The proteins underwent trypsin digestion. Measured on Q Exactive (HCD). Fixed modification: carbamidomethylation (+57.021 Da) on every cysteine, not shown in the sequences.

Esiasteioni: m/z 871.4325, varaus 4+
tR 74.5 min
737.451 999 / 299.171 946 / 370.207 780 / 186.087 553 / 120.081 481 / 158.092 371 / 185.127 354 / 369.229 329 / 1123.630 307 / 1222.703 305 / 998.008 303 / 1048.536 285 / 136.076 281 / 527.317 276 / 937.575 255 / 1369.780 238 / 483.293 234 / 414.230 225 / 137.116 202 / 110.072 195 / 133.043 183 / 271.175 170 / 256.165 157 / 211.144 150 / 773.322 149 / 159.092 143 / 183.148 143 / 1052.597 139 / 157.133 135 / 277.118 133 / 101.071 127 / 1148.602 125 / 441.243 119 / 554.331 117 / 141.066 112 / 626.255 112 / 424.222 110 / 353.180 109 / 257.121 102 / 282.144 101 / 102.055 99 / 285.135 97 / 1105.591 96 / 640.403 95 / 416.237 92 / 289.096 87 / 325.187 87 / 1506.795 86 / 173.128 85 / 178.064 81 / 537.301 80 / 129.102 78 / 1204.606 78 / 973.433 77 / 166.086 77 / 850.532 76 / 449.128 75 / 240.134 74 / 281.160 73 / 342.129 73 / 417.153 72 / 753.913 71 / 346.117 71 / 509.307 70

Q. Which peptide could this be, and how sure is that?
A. NALAIAANCCQSITPDEFHFVADSLPLLTQR(+10.01) - 0.99

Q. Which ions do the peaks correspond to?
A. 101.071 Imm-Q | 102.055 Imm-E | 110.072 Imm-H | 120.081 Imm-F | 133.043 Imm-C(cam) | 158.092 a2 | 183.148 internal-LP-CO | 185.127 y1 | 186.087 b2 | 211.144 internal-LP | 256.165 internal-ALA | 271.175 a3 | 277.118 internal-EF | 281.160 b3-H2O | 282.144 b3-NH3 | 285.135 internal-FH | 289.096 internal-CQ | 299.171 b3 | 342.129 internal-PDE | 346.117 internal-ANC | 353.180 b4-NH3 | 369.229 y6²⁺ | 370.207 b4 | 414.230 y3 | 417.153 internal-AANC | 449.128 internal-CCQ | 483.293 b5 | 509.307 y4-H2O | 527.317 y4 | 537.301 b6-NH3 | 554.331 b6 | 626.255 internal-PDEFH | 640.403 y5 | 737.451 y6 | 753.913 y13²⁺ | 773.322 internal-PDEFHF | 850.532 y7 | 937.575 y8 | 998.008 y17²⁺ | 1048.536 y18²⁺ | 1052.597 y9 | 1123.630 y10 | 1148.602 y20²⁺ | 1222.703 y11 | 1369.780 y12